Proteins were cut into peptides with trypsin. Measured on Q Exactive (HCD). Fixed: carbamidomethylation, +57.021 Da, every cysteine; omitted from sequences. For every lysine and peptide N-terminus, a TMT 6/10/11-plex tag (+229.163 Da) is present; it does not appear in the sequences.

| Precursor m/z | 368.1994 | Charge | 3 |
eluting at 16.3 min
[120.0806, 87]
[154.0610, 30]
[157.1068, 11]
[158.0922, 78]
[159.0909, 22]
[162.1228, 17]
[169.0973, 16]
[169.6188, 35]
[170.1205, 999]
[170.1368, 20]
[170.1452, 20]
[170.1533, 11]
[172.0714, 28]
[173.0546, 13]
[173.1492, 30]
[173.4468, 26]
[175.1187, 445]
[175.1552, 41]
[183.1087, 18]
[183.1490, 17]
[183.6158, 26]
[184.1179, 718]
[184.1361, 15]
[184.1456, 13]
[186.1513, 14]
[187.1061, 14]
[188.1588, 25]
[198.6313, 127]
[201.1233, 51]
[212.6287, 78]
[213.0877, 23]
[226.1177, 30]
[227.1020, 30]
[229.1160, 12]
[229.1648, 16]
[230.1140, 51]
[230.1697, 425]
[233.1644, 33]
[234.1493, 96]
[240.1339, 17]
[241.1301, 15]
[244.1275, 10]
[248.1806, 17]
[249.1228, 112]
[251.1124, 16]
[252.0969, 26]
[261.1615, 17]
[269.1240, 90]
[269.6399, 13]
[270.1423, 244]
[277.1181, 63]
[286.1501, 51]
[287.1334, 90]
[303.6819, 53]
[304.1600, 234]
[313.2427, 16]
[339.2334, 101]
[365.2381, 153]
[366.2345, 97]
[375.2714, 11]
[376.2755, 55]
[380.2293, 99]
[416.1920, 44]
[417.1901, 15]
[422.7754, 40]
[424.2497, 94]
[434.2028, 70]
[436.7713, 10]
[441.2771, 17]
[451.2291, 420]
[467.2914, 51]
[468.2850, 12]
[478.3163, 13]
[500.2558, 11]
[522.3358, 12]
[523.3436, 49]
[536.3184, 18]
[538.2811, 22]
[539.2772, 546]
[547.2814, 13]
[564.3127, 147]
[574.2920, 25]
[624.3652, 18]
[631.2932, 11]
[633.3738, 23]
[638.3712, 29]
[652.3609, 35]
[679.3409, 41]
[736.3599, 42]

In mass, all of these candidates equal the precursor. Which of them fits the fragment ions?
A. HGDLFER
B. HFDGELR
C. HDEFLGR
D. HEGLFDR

Answer: A
A count of matched b and y ions gives 13 for A, 3 for B, 3 for C and 4 for D.

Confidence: almost certain
Assigned peaks:
184.1179	b1++
539.2772	b3
175.1187	y1
230.1697	whole tag
451.2291	y3
270.1423	b3++
304.1600	y2
564.3127	y4
249.1228	int FE-CO
339.2334	a1
424.2497	b2
287.1334	y2-NH3
120.0806	imm(F)
158.0922	y1-NH3
212.6287	b2++
434.2028	y3-NH3
277.1181	int FE
201.1233	int DL-CO
286.1501	y2-H2O
736.3599	y6
679.3409	y5
652.3609	b4
233.1644	int LF-CO
226.1177	y3++
624.3652	a4
261.1615	int LF
173.0546	int GD
547.2814	y4-NH3
229.1160	int DL
157.1068	y1-H2O